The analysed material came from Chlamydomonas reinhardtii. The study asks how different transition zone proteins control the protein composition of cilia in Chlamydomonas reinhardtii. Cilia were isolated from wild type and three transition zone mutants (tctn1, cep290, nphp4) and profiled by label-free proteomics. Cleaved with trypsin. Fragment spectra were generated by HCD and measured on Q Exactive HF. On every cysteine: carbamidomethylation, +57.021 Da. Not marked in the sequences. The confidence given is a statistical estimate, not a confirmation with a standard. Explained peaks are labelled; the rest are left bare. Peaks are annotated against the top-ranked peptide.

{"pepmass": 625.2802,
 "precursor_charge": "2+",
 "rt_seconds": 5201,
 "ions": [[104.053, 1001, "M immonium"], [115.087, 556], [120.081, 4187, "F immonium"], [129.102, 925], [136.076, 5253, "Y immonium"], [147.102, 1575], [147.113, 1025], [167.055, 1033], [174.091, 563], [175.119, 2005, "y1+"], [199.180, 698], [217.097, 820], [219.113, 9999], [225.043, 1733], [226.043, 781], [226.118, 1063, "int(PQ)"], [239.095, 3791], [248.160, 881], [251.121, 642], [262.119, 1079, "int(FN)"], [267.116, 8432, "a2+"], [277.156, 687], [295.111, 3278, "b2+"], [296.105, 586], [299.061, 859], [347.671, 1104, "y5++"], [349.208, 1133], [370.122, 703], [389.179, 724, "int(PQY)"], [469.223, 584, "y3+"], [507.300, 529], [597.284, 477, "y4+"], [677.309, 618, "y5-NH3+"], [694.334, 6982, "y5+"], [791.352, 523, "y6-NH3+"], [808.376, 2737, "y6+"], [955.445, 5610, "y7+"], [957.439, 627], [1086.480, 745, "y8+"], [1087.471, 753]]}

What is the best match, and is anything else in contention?
YMFNPQYMR (near certain, 99%)

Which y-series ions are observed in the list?
y1, y3, y4, y5, y6, y7 and y8.

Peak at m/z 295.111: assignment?
The peak at m/z 295.111 belongs to b2+, i.e. the first 2 residues (YM), charge 1+.

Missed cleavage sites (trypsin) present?
None.

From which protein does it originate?
Cilia- and flagella-associated protein 99 (CFAP99, A8IUG5), residues 159 to 167.